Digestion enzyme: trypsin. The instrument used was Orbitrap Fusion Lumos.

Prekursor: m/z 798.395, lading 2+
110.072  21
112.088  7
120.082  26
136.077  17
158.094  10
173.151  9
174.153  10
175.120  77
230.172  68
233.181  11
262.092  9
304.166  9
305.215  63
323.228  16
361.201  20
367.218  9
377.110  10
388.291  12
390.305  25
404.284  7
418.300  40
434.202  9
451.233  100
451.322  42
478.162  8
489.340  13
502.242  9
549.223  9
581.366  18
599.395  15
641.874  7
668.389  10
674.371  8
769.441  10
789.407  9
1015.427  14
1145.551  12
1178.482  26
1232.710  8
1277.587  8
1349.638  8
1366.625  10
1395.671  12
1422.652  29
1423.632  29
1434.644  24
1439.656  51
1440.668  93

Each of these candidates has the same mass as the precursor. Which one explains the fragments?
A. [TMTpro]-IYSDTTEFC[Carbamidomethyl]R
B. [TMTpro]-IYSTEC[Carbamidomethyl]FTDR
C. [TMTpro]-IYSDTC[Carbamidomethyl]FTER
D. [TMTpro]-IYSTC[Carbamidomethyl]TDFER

Answer: D, [TMTpro]-IYSTC[Carbamidomethyl]TDFER. Matched b and y ions stand at 6 for A, 7 for B, 7 for C and 10 for D.

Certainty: very high
Ions assigned:
ion	m/z
y3	451.233
y1	175.120
tag ion	305.215
b1	418.300
y9	1178.482
F immonium	120.082
a1	390.305
b2	581.366
Y immonium	136.077
y8	1015.427
b7	1145.551
b3	668.389
y1-NH3	158.094
b4	769.441
y2	304.166
y3-NH3	434.202
int TC[Carbamidomethyl]TD	478.162
R-NH3 immonium	112.088